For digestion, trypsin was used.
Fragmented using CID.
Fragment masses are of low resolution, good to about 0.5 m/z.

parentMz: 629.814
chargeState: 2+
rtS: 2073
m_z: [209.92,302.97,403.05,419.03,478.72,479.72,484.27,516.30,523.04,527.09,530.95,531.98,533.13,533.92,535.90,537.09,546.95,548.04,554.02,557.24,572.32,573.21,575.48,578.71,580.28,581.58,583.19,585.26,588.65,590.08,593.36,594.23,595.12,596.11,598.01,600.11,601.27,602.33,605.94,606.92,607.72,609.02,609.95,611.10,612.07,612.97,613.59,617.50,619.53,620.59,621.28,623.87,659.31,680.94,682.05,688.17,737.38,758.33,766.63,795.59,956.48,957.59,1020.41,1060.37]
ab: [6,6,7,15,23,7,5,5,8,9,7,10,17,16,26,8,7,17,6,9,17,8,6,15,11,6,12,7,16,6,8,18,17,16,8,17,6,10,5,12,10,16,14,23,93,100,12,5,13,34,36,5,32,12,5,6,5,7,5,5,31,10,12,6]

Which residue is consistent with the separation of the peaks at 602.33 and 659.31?
Observed 56.98, residue mass 57.02, matched to glycine (G).

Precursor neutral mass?
1257.613 Da, i.e. (m/z − 1.00728) × 2.

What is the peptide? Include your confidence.
GMNPTVGDQAIR (0.99)

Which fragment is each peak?
620.59 is prec-H2O++; 659.31 is y6; 956.48 is y9; 535.90 is y10++; 478.72 is y9++; 600.11 is b6; 583.19 is b6-NH3; 957.59 is y9 13C; 602.33 is y5; 758.33 is y7; 585.26 is y5-NH3; 302.97 is b3; 484.27 is b5-NH3

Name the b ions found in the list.
b3 and b6.